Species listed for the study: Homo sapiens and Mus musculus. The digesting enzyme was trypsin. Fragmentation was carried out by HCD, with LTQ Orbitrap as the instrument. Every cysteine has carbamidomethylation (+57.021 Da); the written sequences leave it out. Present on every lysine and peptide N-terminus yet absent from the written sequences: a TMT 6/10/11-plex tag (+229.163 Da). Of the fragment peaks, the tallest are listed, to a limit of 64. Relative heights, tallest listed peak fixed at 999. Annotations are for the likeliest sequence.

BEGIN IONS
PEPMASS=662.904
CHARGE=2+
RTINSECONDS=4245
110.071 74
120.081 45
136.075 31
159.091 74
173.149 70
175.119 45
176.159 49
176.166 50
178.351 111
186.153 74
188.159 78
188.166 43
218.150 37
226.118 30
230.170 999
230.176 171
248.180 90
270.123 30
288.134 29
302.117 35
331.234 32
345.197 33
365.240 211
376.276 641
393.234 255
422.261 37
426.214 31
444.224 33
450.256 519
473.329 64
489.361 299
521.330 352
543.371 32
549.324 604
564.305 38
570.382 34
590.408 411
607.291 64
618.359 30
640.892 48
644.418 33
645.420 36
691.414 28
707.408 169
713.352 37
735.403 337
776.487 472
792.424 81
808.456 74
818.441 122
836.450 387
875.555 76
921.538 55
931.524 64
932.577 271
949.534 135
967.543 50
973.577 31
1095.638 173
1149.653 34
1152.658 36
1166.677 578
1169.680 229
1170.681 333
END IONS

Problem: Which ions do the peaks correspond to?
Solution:
  376.276 y_1
  489.361 y_2
  590.408 y_3
  776.487 y_4
  875.555 y_5
  932.577 y_6
  393.234 b_1
  450.256 b_2
  549.324 b_3
  735.403 b_4
  836.450 b_5
  949.534 b_6
  818.441 b_5-H2O
  931.524 b_6-H2O
  365.240 a_1
  422.261 a_2
  521.330 a_3
  707.408 a_4
  808.456 a_5
  921.538 a_6
  270.123 int WT-H2O
  288.134 int WT
  444.224 int GVWT
  136.075 immonium Y
  159.091 immonium W
  230.170 tag ion

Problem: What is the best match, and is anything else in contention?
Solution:
1. YGVWTIK (99%)
Further peaks fit a co-eluting peptide: VTITLTDVNDNPPK, 3+, precursor 662.38. Ions: y_2 473.329, b_3 543.371, y_3 570.382, b_4 644.418, b_7 973.577